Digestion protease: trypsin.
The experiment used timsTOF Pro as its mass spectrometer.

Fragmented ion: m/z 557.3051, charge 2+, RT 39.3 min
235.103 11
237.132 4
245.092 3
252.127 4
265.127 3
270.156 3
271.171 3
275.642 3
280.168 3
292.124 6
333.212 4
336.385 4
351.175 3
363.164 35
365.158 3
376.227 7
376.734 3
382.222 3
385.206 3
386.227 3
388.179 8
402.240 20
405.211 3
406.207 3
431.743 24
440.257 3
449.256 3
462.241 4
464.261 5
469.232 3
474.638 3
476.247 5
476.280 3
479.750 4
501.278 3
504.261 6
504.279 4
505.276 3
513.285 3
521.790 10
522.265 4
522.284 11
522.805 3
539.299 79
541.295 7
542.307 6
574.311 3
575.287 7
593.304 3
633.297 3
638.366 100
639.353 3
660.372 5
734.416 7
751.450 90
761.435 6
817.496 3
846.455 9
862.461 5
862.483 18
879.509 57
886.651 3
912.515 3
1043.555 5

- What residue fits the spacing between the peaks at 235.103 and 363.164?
  The gap is 128.061, which matches glutamine (Q), residue mass 128.059.

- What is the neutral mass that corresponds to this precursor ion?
  1112.596 Da, the result of (m/z minus 1.00728) times 2.

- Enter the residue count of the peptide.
  It contains 9 residues.

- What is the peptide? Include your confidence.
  {"AYQLVHNIR": "99%"}

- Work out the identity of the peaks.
  235.103 → b2
237.132 → internal VH
270.156 → y4^2
271.171 → y2-NH3
292.124 → internal YQ
351.175 → internal VHN
363.164 → b3
376.227 → y6^2
402.240 → y3
405.211 → internal YQL
431.743 → y7-NH3^2
440.257 → y7^2
476.247 → b4
504.279 → internal YQLV
513.285 → y8-NH3^2
521.790 → y8^2
522.284 → y4-NH3
539.299 → y4
638.366 → y5
734.416 → y6-NH3
751.450 → y6
862.483 → y7-NH3
879.509 → y7

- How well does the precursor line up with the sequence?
  The theoretical value, m/z 557.3118, yields a relative error of -12.0 ppm.

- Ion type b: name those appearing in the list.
  b2, b3 and b4.